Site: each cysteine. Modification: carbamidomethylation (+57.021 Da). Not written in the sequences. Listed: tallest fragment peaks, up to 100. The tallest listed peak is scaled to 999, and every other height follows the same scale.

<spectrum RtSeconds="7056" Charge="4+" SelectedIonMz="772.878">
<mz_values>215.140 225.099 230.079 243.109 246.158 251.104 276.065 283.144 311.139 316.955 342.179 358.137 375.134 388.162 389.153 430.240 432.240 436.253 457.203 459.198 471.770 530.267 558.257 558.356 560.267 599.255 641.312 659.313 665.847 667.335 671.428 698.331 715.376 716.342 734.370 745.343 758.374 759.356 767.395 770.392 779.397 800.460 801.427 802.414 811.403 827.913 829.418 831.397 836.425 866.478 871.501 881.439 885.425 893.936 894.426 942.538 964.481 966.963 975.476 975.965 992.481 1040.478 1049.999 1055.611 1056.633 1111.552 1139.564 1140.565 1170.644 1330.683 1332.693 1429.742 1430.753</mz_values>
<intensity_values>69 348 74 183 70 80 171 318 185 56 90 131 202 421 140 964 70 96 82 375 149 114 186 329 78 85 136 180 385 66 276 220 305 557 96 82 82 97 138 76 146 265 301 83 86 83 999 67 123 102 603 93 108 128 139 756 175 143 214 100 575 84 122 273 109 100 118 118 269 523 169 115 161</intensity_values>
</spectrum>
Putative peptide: SHYAVTGLYFYDNQVCDIAAEIKPSAR - 0.99
Formula: C138H206N36O43S | Calculated mass: 3087.4760 Da | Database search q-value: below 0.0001 | Organism: Cupriavidus metallidurans
Peak identities: {"225.10": "b2", "230.08": "internal DN", "243.11": "internal NQ", "246.16": "y2", "276.07": "internal CD", "283.14": "internal YF-CO", "311.14": "internal YF", "342.18": "internal NQV", "358.14": "internal DNQ", "375.13": "internal VCD", "388.16": "b3", "430.24": "y4", "436.25": "y8 2+", "457.20": "internal DNQV", "459.20": "b4", "471.77": "y9 2+", "558.26": "b5", "641.31": "b6-H2O", "659.31": "b6", "665.85": "y12 2+", "671.43": "y6", "698.33": "b7-H2O", "715.38": "y13 2+", "716.34": "b7", "770.39": "y14-H2O 2+", "779.40": "y14 2+", "800.46": "y7", "801.43": "a8", "811.40": "b8-H2O", "827.91": "y15-NH3 2+", "829.42": "b8", "836.43": "y15 2+", "871.50": "y8", "885.43": "y16-NH3 2+", "893.94": "y16 2+", "942.54": "y9", "964.48": "a9", "966.96": "y17-NH3 2+", "975.48": "y17 2+", "992.48": "b9", "1040.48": "y18-NH3 2+", "1055.61": "y10", "1111.55": "a10", "1139.56": "b10", "1140.57": "b10 isotope", "1170.64": "y11", "1330.68": "y12", "1429.74": "y13", "1430.75": "y13 isotope"}

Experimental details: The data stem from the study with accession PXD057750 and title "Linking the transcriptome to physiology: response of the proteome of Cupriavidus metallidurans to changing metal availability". Organism of origin: Cupriavidus metallidurans CH34. The digestion used trypsin. These are HCD spectra acquired on Orbitrap Exploris 480.